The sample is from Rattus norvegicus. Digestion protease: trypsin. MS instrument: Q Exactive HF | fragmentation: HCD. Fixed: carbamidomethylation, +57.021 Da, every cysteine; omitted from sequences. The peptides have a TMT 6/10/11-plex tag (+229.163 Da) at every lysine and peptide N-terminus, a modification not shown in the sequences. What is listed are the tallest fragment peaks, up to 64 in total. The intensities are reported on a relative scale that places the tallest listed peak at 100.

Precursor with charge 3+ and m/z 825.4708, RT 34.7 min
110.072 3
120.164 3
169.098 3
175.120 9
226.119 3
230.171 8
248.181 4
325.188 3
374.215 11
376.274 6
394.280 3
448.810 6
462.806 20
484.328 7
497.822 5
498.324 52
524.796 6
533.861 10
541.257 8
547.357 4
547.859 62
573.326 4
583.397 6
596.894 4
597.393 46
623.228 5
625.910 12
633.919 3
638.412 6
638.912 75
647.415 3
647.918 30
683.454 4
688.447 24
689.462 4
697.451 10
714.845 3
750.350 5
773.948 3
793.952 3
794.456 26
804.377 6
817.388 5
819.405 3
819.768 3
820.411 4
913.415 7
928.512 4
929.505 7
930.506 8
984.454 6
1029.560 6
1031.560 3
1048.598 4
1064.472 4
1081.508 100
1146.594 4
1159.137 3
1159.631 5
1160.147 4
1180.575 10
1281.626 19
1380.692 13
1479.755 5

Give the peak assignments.
175.120 -> y1 +R | 374.215 -> y3 +AQ | 750.350 -> y6 +FND | 913.415 -> y7 +Y | 984.454 -> y8 +A | 1081.508 -> y9 +P | 541.257 -> y9^2 | 1180.575 -> y10 +V | 1281.626 -> y11 +T | 1380.692 -> y12 +V | 1479.755 -> y13 +V | 394.280 -> b3^2 +KVT | 462.806 -> b4^2 +H | 498.324 -> b5^2 +A | 547.859 -> b6^2 +V | 597.393 -> b7^2 +V | 647.918 -> b8^2 +T | 697.451 -> b9^2 +V | 1064.472 -> y9-17 | 638.912 -> b8-18^2 | 688.447 -> b9-18^2 | 169.098 -> internal PA | 110.072 -> Imm-H | 230.171 -> whole tag

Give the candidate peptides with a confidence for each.
KVTHAVVTVPAYFNDAQR - 99%

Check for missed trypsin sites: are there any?
Missed after K1; count 1.

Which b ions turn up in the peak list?
b3, b4, b5, b6, b7, b8 and b9.

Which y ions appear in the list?
y1, y3, y6, y7, y8, y9, y10, y11, y12 and y13.

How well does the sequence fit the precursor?
The m/z calculates to 825.4689, so the error is +2.4 ppm.